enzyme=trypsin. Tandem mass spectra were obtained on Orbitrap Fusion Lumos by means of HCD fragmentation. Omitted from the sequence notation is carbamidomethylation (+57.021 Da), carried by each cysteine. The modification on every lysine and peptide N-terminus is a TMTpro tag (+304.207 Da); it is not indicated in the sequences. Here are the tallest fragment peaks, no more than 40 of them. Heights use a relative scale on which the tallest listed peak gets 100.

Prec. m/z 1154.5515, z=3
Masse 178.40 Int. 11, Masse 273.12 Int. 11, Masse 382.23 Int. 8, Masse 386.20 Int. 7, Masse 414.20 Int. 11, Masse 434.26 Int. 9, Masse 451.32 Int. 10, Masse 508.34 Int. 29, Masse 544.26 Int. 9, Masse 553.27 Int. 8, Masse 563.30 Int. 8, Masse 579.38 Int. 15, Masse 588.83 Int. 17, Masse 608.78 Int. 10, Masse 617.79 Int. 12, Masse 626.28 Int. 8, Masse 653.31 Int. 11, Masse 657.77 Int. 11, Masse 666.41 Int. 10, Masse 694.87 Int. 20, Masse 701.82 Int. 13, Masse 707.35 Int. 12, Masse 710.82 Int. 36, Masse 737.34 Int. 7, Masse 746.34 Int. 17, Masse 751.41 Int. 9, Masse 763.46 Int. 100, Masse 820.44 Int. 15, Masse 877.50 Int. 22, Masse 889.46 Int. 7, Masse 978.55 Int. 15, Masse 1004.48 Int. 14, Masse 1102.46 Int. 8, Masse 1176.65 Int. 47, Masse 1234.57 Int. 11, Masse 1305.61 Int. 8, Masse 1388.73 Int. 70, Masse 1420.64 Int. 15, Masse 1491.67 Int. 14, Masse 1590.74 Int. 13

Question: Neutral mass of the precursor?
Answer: 3460.633 Da, where the mass equals 3 times (m/z − 1.00728).

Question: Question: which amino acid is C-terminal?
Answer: K (lysine).

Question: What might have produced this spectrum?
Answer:
  EEGSLS(ph)DTEADAVSGQLPDPTTNPSAGK, almost certain

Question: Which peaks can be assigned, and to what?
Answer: int(SGQ) 273.12 | y5^2 382.23 | int(SGQL) 386.20 | int(PTTN) 414.20 | b1 434.26 | y1 451.32 | y2 508.34 | b2 563.30 | y3 579.38 | y9^2 588.83 | int(PDPTTN) 626.28 | y4 666.41 | y11^2 694.87 | b4 707.35 | y12^2 751.41 | y5 763.46 | b5 820.44 | y6 877.50 | b6-98 889.46 | y7 978.55 | b7-98 1004.48 | b7 1102.46 | y9 1176.65 | b9-98 1234.57 | b10-98 1305.61 | y11 1388.73 | b11-98 1420.64 | b12-98 1491.67 | b13-98 1590.74